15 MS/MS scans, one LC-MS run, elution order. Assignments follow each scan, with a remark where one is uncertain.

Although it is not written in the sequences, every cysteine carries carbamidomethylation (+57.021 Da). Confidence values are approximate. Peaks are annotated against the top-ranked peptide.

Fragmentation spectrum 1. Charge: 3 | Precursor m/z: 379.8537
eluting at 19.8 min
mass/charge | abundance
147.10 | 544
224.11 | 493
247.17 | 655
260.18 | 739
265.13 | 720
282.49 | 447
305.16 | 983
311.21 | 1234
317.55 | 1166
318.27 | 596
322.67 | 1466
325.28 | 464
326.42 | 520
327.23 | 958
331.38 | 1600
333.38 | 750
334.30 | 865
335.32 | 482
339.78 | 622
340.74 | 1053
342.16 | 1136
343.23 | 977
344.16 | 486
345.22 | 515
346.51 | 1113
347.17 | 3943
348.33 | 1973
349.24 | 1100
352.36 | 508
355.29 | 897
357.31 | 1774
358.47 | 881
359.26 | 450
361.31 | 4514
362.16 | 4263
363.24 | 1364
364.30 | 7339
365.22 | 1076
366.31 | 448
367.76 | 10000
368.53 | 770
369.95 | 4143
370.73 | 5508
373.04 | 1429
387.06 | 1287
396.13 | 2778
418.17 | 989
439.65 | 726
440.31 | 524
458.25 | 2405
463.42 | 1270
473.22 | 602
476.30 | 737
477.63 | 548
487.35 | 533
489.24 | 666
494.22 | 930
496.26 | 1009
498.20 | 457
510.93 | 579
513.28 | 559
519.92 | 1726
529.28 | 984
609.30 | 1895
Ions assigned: 147.10 (y1 +K), 260.18 (y2 +L), 347.17 (y3 +S), 458.25 (y4 +E(-18.01)), 529.28 (y5 +A), 265.13 (y5(2+)), 322.67 (y6(2+) +D), 494.22 (b4), 609.30 (b5 +D), 305.16 (b5(2+)), 340.74 (b6(2+) +A), 396.13 (b7(2+) +E(-18.01)), 439.65 (b8(2+) +S), 496.26 (b9(2+) or y9-18(2+))
Sequence: KSYDDAE(-18.01)SLK
Match probability: 0.85
Error: +3.8 ppm
Backbone bonds with an ion: 6 of 9
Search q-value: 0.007

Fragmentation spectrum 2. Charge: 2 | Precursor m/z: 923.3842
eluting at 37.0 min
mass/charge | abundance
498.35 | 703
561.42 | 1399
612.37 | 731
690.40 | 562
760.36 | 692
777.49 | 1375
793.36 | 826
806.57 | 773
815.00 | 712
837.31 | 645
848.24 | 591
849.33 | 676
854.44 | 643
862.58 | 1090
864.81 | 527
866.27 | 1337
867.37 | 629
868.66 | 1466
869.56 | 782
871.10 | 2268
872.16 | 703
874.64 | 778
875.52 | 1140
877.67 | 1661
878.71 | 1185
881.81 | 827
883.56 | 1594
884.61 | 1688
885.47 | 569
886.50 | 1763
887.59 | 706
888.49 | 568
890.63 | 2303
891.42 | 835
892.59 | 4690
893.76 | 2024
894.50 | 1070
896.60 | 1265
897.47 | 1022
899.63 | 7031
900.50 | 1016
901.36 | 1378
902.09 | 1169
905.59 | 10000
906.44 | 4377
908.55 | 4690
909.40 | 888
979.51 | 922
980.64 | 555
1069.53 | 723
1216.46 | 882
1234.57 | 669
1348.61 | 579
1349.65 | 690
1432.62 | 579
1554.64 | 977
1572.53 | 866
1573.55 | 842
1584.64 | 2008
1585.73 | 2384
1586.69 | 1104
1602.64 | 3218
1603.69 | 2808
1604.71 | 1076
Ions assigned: 561.42 (y5), 690.40 (y6 +E), 777.49 (y7 +S), 892.59 (y8 +D), 979.51 (y9 +S), 1234.57 (y11 +SD(+52.91)), 1348.61 (y12 +N), 498.35 (b5), 612.37 (b6 +N), 1069.53 (b10), 1432.62 (b13 +SEF), 1602.64 (b15 +GI), 874.64 (y8-18), 875.52 (y8-17), 1216.46 (y11-18), 849.33 (b8-18), 1584.64 (b15-18), 1585.73 (b15-17), 893.76 (y8 isotope), 980.64 (y9 isotope), 1586.69 (b15-17 isotope), 1603.69 (b15 isotope)
Sequence: VVEAVNSDSDSEFGIPK, carrying an iron(III) ion in place of three protons (+52.911 Da) at an undetermined site
Match probability: 0.90

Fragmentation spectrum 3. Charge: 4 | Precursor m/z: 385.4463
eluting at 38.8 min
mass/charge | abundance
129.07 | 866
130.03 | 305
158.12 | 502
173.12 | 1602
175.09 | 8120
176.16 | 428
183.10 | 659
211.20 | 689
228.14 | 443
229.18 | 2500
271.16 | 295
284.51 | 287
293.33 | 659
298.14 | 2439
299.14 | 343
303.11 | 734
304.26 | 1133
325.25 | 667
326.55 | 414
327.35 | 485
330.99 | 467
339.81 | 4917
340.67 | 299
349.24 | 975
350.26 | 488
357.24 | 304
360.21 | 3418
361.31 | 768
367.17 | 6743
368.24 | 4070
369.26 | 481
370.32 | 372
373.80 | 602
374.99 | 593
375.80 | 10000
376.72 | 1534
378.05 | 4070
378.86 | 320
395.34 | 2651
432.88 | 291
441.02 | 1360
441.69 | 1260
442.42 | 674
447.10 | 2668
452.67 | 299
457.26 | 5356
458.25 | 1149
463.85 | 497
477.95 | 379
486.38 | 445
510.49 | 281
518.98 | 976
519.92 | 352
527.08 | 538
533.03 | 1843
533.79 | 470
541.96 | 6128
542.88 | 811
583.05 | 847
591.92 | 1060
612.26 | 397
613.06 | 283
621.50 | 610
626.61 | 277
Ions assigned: 175.09 (y1 +R), 303.11 (y2 +Q), 360.21 (y3 +G), 457.26 (y4 +P), 229.18 (y4(2+)), 447.10 (y12(3+)), 298.14 (b3 +SIP), 375.80 (b7(2+)), 541.96 (b10(2+) +GFK), 533.03 (b10-18(2+)), 173.12 (a2), 395.34 (y7(2+) or b8-18(2+)), 361.31 (y3 isotope), 458.25 (y4 isotope)
Sequence: SIPSLVDGFKPGQR, carrying a calcium ion in place of two protons (+37.947 Da) at an undetermined site
Match probability: 0.90

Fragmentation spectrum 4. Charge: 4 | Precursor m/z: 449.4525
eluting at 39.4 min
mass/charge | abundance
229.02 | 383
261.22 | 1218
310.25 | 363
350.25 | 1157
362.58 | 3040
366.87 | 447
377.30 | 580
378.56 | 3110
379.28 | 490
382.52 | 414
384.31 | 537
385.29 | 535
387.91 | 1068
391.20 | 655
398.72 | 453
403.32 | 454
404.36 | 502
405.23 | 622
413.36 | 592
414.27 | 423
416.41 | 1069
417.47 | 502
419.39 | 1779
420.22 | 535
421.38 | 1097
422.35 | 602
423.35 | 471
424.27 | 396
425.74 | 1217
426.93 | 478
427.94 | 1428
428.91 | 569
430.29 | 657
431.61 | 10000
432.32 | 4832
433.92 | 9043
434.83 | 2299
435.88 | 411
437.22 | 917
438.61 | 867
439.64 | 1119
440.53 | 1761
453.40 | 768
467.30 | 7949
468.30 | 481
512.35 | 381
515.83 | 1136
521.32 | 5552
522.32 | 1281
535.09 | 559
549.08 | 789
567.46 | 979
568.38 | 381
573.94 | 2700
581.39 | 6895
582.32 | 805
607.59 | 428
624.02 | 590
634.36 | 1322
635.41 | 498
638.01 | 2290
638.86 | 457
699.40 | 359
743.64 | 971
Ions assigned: 310.25 (y2 +YK), 521.32 (y4 +PN), 634.36 (y5 +L), 431.61 (y7(2+) +PM), 261.22 (b2 +M(+15.99)L), 699.40 (b6), 467.30 (b8(2+) +PH), 515.83 (b9(2+) +P), 581.39 (b10(2+) +M), 638.01 (b11(2+) +L), 743.64 (b13(2+) +PN), 522.32 (y4 isotope), 635.41 (y5 isotope)
Sequence: M(+15.99)LDGLDPHPMLPNYK plus a calcium ion in place of two protons (+37.947 Da), site not determined
Match probability: 0.85

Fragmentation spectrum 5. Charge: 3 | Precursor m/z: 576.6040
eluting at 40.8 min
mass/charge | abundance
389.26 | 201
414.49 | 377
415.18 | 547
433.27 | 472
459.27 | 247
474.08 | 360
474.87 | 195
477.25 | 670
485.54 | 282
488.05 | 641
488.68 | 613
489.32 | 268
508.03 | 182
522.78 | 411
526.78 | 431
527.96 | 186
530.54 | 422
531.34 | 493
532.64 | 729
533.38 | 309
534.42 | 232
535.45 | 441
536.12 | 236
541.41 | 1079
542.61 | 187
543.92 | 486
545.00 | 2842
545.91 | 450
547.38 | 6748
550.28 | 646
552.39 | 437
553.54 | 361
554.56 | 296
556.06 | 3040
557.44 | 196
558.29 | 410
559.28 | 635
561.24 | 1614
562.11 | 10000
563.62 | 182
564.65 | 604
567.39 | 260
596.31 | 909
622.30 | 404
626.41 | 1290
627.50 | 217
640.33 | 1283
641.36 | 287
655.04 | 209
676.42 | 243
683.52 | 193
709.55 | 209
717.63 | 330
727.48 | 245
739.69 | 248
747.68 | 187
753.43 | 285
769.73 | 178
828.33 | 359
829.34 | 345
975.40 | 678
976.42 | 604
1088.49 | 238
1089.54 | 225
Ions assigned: no assignments
Sequence: no peptide assigned

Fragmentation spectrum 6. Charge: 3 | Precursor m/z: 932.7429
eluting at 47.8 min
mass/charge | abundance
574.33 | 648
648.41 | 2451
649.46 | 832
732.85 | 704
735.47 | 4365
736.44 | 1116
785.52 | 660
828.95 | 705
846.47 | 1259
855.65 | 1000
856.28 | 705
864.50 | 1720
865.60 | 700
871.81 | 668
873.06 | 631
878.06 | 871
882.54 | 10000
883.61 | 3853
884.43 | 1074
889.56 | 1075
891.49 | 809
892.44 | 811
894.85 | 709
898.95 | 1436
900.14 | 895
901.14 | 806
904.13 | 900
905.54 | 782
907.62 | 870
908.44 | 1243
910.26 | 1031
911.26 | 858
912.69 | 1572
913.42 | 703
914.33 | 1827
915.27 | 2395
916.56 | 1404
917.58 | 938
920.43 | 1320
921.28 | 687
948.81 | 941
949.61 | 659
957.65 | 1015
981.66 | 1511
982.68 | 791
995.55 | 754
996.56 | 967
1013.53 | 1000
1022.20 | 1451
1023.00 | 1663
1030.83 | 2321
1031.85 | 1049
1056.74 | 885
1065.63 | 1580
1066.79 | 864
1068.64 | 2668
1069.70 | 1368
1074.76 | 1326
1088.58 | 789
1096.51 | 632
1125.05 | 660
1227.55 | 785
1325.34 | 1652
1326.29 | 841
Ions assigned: 648.41 (y6), 735.47 (y7 +S), 882.54 (y8 +F), 981.66 (y9 +V), 1068.64 (y10 +S), 995.55 (b9), 785.52 (b14(2+)), 828.95 (b15(2+) +S), 957.65 (b18(2+) +ASV), 1074.76 (b20(2+) +FS), 1325.34 (b25(2+)), 898.95 (b17-18(2+)), 1065.63 (b20-18(2+)), 864.50 (b16(2+) or y8-18), 649.46 (y6 isotope), 736.44 (y7 isotope), 883.61 (y8 isotope), 982.68 (y9 isotope), 1069.70 (y10 isotope)
Sequence: SEDDSAKFDSNEEDSASVFSPSFGLK isolated at M+1
Match probability: 0.80
Also possible: SEDDSAKFDSN(+0.98)EEDSASVFSPSFGLK, probability 0.05
Either deamidation, or the instrument picked a heavier isotope.

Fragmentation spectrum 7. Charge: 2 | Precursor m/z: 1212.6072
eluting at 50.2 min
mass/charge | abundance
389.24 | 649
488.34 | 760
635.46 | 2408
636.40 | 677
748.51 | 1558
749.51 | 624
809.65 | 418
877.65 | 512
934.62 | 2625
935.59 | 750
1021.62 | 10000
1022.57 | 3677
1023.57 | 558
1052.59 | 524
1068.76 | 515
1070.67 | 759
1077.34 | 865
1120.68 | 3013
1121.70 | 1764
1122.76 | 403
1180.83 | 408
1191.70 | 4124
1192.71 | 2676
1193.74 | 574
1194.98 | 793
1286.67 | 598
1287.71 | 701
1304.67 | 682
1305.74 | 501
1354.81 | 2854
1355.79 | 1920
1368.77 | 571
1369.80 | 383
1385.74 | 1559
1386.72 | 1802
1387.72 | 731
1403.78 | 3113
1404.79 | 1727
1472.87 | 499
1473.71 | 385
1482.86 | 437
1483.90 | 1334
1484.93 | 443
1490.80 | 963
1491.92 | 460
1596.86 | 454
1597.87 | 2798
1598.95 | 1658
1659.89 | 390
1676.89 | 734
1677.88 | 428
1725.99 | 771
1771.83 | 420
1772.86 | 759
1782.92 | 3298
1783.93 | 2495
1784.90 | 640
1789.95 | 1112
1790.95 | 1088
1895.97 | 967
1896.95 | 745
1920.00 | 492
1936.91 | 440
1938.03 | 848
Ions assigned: 389.24 (y3 +VDR), 488.34 (y4 +V), 635.46 (y5 +F), 748.51 (y6 +I), 877.65 (y7 +E), 934.62 (y8 +G), 1021.62 (y9 +S), 1120.68 (y10 +V), 1191.70 (y11 +A), 1354.81 (y12 +Y), 1483.90 (y13 +Q(+0.98)), 1597.87 (y14 +N), 1725.99 (y15 +Q), 1782.92 (y16 +G), 1895.97 (y17 +L), 1077.34 (y19(2+) +QE), 1070.67 (b10), 1304.67 (b12 +YA), 1403.78 (b13 +V), 1490.80 (b14 +S), 1676.89 (b16 +GE), 1789.95 (b17 +I), 1936.91 (b18 +F), 1052.59 (b10-18), 1286.67 (b12-18), 1287.71 (b12-17), 1385.74 (b13-18), 1386.72 (b13-17), 1472.87 (b14-18), 1659.89 (b16-17), 1771.83 (b17-18), 1772.86 (b17-17), 1920.00 (b18-17), 636.40 (y5 isotope), 749.51 (y6 isotope), 935.59 (y8 isotope), 1022.57 (y9 isotope), 1121.70 (y10 isotope), 1192.71 (y11 isotope), 1305.74 (b12 isotope), 1355.79 (y12 isotope), 1387.72 (b13-17 isotope), 1404.79 (b13 isotope), 1484.93 (y13 isotope), 1491.92 (b14 isotope), 1598.95 (y14 isotope), 1677.88 (b16 isotope), 1783.93 (y16 isotope), 1790.95 (b17 isotope), 1896.95 (y17 isotope)
Sequence: GTIQELGQNQ(+0.98)YAVSGEIFVVDR
Match probability: 0.55
Also possible: GTIQELGQN(+0.98)QYAVSGEIFVVDR, probability 0.35; GTIQELGQ(+0.98)NQYAVSGEIFVVDR, probability 0.10
Same sequence; the site is what is uncertain.

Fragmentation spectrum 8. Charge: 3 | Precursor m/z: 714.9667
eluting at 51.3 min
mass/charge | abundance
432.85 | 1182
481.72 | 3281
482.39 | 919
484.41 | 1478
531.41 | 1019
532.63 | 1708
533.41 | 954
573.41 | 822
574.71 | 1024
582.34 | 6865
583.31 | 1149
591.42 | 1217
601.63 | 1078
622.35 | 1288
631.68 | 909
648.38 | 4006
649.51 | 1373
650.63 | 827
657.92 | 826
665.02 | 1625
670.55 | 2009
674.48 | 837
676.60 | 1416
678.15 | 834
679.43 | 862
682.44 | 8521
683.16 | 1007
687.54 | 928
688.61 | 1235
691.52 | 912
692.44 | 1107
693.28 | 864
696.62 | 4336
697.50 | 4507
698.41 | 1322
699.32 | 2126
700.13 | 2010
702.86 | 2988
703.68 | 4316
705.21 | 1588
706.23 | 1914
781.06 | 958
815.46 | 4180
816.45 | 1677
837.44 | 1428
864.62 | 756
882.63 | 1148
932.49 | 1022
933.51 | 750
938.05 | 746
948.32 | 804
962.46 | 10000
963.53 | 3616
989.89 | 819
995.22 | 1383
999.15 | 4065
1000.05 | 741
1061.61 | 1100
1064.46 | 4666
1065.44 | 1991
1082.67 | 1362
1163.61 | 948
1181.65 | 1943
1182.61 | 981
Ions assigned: 648.38 (y6), 815.46 (y7 +S(+79.97)), 962.46 (y8 +F), 481.72 (y8(2+)), 1061.61 (y9 +V), 531.41 (y9(2+)), 574.71 (y10(2+) +S), 837.44 (b7), 1082.67 (b10 +SAS), 1181.65 (b11 +V), 591.42 (b11(2+)), 665.02 (b12(2+) +F), 999.15 (b18(2+)), 864.62 (y8-98), 582.34 (b11-18(2+)), 699.32 (b13-98(2+)), 682.44 (p-98(3+)), 649.51 (y6 isotope), 816.45 (y7 isotope), 963.53 (y8 isotope), 1182.61 (b11 isotope)
Sequence: FDSNEEDSASVFS(+79.97)PSFGLK
Match probability: 0.90
Error: -2.2 ppm
Backbone bonds with an ion: 7 of 18

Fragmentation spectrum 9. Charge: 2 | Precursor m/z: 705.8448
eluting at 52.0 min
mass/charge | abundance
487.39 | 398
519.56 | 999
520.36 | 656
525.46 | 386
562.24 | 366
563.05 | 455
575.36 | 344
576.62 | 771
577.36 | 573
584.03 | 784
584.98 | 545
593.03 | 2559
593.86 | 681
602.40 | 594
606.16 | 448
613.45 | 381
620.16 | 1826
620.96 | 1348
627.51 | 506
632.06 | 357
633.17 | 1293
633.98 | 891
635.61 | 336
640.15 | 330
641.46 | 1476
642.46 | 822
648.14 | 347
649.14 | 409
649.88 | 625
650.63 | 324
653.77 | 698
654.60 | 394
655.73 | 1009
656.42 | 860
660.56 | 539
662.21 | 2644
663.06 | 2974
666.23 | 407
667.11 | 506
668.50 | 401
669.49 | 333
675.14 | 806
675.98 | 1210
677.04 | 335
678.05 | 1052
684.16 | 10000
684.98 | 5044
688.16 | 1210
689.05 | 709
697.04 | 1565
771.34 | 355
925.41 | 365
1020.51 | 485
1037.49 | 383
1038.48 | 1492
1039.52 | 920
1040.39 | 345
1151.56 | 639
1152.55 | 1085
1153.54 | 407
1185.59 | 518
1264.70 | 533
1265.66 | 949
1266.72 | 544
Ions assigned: 487.39 (y4), 602.40 (y5 +D), 1037.49 (y9), 519.56 (y9(2+)), 593.03 (y10(2+) +F), 641.46 (b6), 1038.48 (b9 +D(+52.91)DN), 1151.56 (b10 +L), 1264.70 (b11 +L), 613.45 (a6), 697.04 (p-18(2+)), 642.46 (b6 isotope), 1039.52 (b9 isotope)
Sequence: LLFPAVDDNLLK, carrying an iron(III) ion in place of three protons (+52.911 Da) at an undetermined site
Match probability: 0.90

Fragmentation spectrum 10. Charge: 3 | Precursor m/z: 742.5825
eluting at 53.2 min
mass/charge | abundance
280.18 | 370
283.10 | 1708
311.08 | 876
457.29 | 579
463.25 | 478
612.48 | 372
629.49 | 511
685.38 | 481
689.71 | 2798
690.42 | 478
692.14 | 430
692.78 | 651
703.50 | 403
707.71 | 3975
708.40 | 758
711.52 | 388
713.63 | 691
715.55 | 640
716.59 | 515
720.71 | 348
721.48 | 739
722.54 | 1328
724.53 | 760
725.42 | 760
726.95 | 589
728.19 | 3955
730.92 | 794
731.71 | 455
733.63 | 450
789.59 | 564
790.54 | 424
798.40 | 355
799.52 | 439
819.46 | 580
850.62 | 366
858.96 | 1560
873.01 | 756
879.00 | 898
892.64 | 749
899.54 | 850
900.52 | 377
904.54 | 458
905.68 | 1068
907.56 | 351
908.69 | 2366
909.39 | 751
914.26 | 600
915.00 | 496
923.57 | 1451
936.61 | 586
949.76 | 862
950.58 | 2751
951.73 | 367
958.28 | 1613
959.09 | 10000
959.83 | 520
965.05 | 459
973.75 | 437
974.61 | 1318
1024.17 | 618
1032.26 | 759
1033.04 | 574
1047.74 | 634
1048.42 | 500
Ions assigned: 280.18 (y2 +FN), 958.28 (y8), 311.08 (b2 +YF), 1024.17 (b8), 908.69 (b15(2+)), 899.54 (b15-18(2+)), 283.10 (a2)
Sequence: YFAESDEEEDDVDFAMFN plus an iron(III) ion in place of three protons (+52.911 Da), site not determined
Match probability: 0.40

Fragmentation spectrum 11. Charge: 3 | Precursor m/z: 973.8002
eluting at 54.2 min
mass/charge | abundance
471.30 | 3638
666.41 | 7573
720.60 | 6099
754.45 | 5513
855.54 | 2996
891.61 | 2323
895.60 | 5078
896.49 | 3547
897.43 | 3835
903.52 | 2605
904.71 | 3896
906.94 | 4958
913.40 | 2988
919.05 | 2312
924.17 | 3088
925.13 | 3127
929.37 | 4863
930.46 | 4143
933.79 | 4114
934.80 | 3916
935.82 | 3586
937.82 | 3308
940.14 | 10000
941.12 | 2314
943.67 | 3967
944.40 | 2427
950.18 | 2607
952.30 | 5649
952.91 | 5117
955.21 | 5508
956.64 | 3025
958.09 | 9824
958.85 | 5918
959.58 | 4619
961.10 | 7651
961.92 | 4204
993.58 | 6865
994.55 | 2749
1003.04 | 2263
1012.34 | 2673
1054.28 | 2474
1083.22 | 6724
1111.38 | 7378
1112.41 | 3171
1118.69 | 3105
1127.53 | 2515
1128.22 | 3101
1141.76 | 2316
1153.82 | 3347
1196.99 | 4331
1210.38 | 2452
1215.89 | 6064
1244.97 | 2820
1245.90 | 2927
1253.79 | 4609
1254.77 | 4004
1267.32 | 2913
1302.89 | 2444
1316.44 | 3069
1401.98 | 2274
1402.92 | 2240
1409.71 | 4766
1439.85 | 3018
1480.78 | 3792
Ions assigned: 666.41 (y6), 993.58 (y9 +PTE), 1439.85 (y13), 720.60 (y13(2+)), 891.61 (b8), 1480.78 (b13), 1012.34 (b18(2+)), 1127.53 (b20(2+) +TE), 994.55 (y9 isotope)
Sequence: KT(-18.01)SFDQDSDVDIFPSDFPTEPPSLPR
Match probability: 0.05
Also possible: KTSFDQD(-18.01)SDVDIFPSDFPTEPPSLPR, probability 0.05; KTSFD(-18.01)QDSDVDIFPSDFPTEPPSLPR, probability 0.05; KTSFDQDSD(-18.01)VDIFPSDFPTEPPSLPR, probability 0.05
Same sequence; the site is what is uncertain.

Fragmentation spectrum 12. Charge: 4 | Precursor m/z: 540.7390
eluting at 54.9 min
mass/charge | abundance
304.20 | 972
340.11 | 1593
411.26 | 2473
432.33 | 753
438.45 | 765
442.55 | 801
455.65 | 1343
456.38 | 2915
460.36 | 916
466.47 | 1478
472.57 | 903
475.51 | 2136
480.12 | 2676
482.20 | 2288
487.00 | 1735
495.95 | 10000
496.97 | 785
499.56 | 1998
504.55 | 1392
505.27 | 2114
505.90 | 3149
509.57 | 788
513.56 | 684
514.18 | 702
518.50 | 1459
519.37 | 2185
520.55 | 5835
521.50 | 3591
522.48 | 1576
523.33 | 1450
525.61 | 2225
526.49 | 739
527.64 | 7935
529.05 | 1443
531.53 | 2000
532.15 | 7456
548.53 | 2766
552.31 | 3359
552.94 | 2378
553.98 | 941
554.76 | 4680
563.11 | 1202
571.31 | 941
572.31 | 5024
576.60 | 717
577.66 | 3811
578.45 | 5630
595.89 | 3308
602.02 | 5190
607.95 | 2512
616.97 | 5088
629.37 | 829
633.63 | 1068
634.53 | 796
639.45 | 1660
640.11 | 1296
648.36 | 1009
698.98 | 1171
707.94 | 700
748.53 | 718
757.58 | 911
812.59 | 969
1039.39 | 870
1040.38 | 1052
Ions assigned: 304.20 (y2 +ER), 432.33 (y3 +Q), 519.37 (y4 +S), 648.36 (y5 +E), 438.45 (y7(2+) +KV), 495.95 (y8(2+) +D), 552.31 (y9(2+) +L), 616.97 (y10(2+) +E), 757.58 (y12(2+) +VE(+52.91)), 602.02 (y15(3+) +AAF), 639.45 (y16(3+) +L), 529.05 (b9(2+)), 340.11 (b3-18), 411.26 (b4-18), 482.20 (b5-18), 629.37 (b6-18), 1039.39 (b9-18), 576.60 (b10-18(2+))
Sequence: EDLAAFVEELDKVESQER with an iron(III) ion in place of three protons (+52.911 Da) (unlocalised)
Match probability: 0.90

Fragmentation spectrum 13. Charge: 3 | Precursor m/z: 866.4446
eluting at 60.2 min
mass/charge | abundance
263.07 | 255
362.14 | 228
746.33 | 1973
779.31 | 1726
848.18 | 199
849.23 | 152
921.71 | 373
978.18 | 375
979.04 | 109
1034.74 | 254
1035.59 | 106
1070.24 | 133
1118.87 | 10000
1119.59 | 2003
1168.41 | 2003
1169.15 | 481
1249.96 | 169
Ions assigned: 921.71 (y16(2+)), 978.18 (y17(2+) +I), 1034.74 (y18(2+) +L), 1118.87 (y20(2+) +PA), 1168.41 (y21(2+) +V), 779.31 (y21(3+)), 263.07 (b2 +VY), 362.14 (b3 +V), 746.33 (y20(3+) or y13-18(2+))
Sequence: VYVPALIFGQLLT(-18.01)SSNYDDDEKK
Match probability: 0.10
Also possible: VYVPALIFGQLLTSSNYD(-18.01)DDEKK, probability 0.05; VYVPALIFGQLLTSSNYDD(-18.01)DEKK, probability 0.05; VYVPALIFGQLLTSSNYDDD(-18.01)EKK, probability 0.05
Same sequence; the site is what is uncertain.

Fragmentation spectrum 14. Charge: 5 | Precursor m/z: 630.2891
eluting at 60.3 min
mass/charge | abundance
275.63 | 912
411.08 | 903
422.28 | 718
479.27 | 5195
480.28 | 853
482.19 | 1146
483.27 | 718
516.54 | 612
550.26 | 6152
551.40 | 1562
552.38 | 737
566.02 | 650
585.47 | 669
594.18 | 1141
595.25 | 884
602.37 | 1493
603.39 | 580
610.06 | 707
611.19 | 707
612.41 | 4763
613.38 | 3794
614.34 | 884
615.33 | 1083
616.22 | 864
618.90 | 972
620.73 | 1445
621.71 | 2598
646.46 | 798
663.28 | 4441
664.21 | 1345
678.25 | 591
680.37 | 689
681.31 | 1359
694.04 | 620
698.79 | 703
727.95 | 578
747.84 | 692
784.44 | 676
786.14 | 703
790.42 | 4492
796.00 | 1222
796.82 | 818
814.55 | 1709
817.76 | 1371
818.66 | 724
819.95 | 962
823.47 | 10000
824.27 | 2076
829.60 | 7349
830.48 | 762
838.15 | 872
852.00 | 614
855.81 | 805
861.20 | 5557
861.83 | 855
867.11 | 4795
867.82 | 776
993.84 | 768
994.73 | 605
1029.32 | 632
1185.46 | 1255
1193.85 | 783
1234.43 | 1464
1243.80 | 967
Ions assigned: 422.28 (y4), 479.27 (y5 +G), 550.26 (y6 +A), 275.63 (y6(2+)), 663.28 (y7 +L), 867.82 (y16(2+)), 621.71 (y17(3+) +K), 411.08 (b3 +E(+52.91)DL), 482.19 (b4 +A), 1193.85 (b20(2+)), 867.11 (b22(3+) +VL), 855.81 (b15-18(2+)), 480.28 (y5 isotope), 551.40 (y6 isotope), 664.21 (y7 isotope)
Sequence: EDLAAFVEELDKVESQEREDVLAGMSGK and an iron(III) ion in place of three protons (+52.911 Da), position not fixed by the fragments
Match probability: 0.40

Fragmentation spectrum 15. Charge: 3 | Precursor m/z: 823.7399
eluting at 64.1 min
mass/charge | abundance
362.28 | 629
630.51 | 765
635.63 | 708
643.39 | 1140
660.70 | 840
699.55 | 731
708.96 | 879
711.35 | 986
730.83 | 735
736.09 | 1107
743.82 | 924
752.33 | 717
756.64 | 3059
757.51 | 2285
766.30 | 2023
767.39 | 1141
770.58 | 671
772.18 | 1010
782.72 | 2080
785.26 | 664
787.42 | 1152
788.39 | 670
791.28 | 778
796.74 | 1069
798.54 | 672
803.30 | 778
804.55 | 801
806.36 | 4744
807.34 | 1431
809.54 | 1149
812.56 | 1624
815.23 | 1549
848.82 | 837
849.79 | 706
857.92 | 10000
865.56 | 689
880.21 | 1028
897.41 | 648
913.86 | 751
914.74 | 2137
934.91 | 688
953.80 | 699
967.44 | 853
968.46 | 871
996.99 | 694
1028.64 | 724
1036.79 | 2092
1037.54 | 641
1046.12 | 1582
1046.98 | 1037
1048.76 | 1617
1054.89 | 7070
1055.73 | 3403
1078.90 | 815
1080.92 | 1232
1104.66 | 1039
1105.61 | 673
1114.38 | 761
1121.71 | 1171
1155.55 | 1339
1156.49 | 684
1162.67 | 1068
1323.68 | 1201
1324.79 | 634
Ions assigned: 766.30 (y6), 880.21 (y7 +N), 967.44 (y8 +S), 1155.55 (y10 +TS), 913.86 (y16(2+)), 1054.89 (y19(2+) +PAL), 362.28 (b3 +VYV), 643.39 (b6 +PAL), 756.64 (b7 +I), 752.33 (b14(2+)), 699.55 (b13-18(2+)), 767.39 (y6 isotope), 1156.49 (y10 isotope)
Sequence: VYVPALIFGQLLTSSNYDDD(-18.01)EK
Match probability: 0.10
Also possible: VYVPALIFGQLLTSSNYDD(-18.01)DEK, probability 0.10; VYVPALIFGQLLTSSNYD(-18.01)DDEK, probability 0.10; VYVPALIFGQLLTSSNYDDDE(-18.01)K, probability 0.10
Same sequence; the site is what is uncertain.

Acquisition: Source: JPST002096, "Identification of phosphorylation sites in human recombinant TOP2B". Origin (species): Homo sapiens. The sample: strain: HEK293 (protein source); material: recombinant deubiquitinated TOP2B protein, gel band; method: nano C18 LC-MS/MS, LTQ-Orbitrap Velos Pro, CID top-10. Cleavage enzyme: trypsin. The fragmentation method was CID. MS2 resolution: low (0.5 m/z tolerance).